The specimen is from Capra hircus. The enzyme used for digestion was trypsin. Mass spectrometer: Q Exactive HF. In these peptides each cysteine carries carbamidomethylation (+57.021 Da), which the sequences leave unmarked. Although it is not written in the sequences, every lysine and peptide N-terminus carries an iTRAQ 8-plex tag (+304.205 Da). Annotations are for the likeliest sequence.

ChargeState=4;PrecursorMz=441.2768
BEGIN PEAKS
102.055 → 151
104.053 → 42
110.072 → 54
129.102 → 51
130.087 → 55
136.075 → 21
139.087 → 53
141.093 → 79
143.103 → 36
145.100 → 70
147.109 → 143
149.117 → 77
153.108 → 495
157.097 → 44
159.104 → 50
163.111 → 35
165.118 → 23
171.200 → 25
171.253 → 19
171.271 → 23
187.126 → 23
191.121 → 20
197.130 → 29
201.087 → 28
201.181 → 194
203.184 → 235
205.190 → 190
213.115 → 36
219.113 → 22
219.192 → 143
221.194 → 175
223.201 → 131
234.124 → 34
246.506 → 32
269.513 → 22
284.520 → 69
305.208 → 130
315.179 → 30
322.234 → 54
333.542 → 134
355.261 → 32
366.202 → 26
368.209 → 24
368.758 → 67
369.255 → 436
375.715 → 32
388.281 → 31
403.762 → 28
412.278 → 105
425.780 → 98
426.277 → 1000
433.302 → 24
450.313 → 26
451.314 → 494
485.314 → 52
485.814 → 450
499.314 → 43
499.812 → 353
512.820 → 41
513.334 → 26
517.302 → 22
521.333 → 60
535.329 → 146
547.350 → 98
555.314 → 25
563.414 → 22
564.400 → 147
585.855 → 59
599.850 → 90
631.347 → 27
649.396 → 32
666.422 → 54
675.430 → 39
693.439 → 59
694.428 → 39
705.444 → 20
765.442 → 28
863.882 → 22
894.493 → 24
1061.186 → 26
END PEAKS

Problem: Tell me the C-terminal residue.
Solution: K (lysine).

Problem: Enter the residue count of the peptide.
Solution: 7 amino acid residues.

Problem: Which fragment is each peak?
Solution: 451.314 is y(1) +K, 564.400 is y(2) +L, 693.439 is y(3) +E, 369.255 is b(1)(2+) +K, 426.277 is b(2)(2+) +N, 499.812 is b(3)(2+) +F, 535.329 is b(4)(2+) +A, 599.850 is b(5)(2+) +E, 433.302 is y(1)-18, 675.430 is y(3)-18, 102.055 is Imm-E, 305.208 is tag ion

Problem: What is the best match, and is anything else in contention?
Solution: KNFAELK
ID confidence: near certain